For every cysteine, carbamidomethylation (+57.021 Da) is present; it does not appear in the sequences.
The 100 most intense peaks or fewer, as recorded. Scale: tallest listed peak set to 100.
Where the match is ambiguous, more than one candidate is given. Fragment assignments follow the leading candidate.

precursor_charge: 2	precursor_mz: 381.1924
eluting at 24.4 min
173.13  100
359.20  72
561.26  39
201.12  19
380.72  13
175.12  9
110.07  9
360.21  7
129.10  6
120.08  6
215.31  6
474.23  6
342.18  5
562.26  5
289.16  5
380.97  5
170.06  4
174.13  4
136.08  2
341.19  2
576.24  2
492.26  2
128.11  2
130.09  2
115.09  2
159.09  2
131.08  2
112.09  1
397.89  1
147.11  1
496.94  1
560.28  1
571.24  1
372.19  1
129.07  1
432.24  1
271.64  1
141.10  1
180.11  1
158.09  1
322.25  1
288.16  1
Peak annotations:
a2: 173.13
y3: 359.20
y5: 561.26
b2: 201.12
y1: 175.12
y3 M+1: 360.21
y4: 474.23
y3-NH3: 342.18
y5 M+1: 562.26
a2 M+1: 174.13
y3-H2O: 341.19
immonium R-NH3: 112.09
prec-H2O++: 372.19
y1-NH3: 158.09
b3: 288.16
Candidates:
* SLSDPSR: 0.95
Modifications: none
Molecular formula: C30H52N10O13
Calculated monoisotopic mass: 760.3715 Da
Intensity explained: 77%
Bond coverage: 4 of 6
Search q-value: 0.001
From protein: Rho guanine nucleotide exchange factor 17 (Arhgef17, Q80U35)
Species: Mus musculus
Residues whose order the peaks leave open: S1-L2, P5-S6

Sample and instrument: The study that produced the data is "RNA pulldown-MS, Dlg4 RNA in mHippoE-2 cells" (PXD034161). The sample was obtained from Mus musculus. The study seeks RNA-binding proteins that prefer m6A-modified RNA, using a biotinylated RNA bait from a known m6A site in the Dlg4 (PSD-95) mRNA 3'-UTR. Lysates of a mouse hippocampal cell line were pulled down with m6A-RNA, unmodified A-RNA or no RNA, and the eluates were compared by proteomics. Biotinylated synthetic RNA baits (A or m6A) on streptavidin-agarose incubated with mHippoE-2 cell lysate, washed at least five times, eluted with free biotin; LC-MS/MS on Q Exactive HF. Experimental condition: strain: mHippoE-2; material: hippocampal cell line lysate; extract: RNA pulldown, streptavidin-agarose, biotin elution. For digestion, trypsin was used. Measured on Q Exactive HF.